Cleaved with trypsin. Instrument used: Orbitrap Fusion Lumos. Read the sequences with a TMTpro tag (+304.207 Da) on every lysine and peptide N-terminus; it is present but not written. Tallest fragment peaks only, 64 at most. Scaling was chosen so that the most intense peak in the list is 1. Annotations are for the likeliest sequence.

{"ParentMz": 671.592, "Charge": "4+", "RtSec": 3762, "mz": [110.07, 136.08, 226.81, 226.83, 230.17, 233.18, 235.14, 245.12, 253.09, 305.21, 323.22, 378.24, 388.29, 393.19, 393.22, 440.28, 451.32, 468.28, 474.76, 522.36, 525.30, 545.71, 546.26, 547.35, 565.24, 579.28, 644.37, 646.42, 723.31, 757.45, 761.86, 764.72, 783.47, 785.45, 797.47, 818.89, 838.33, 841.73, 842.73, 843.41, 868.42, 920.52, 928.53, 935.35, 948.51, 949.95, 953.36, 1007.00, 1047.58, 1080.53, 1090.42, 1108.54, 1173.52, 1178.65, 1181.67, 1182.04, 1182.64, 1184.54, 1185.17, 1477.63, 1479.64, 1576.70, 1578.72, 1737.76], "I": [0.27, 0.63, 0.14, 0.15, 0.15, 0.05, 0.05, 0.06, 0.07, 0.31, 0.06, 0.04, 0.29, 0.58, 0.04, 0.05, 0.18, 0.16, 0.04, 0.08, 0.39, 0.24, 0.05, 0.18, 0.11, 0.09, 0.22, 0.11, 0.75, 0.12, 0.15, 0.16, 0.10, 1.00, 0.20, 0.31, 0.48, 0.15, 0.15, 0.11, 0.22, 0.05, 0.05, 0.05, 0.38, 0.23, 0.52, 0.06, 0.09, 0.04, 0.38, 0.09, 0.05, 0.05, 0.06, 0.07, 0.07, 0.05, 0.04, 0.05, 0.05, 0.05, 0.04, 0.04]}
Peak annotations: 393.19: y3 +MSR | 565.24: y5 +GD | 723.31: y7 +GT | 838.33: y8 +D | 953.36: y9 +D | 1090.42: y10 +H | 545.71: y10^2 | 761.86: y11^2 +K | 818.89: y12^2 +N | 546.26: y12^3 | 868.42: y13^2 +V | 579.28: y13^3 | 949.95: y14^2 +Y | 1108.54: y17^2 +GFI | 468.28: b1 +Y | 525.30: b2 +G | 785.45: b4 +FI | 948.51: b5 +Y | 1047.58: b6 +V | 797.47: b8^2 +NK | 245.12: y2-NH3 | 935.35: y9-H2O | 440.28: a1 | 644.37: a3 | 757.45: a4 | 920.52: a5 | 253.09: internal HD | 547.35: internal NK | 646.42: internal VNK | 110.07: Imm-H | 136.08: Imm-Y | 305.21: cleaved tag
Proposed peptides:
1. YGFIYVNKHDDGTGDMSR (confidence 99%)
Mods: only the fixed ones
Chemical formula: C106[13C]14H181N27[15N]4O36S
Calculated monoisotopic mass: 2682.3357 Da
Matched intensity: 76%
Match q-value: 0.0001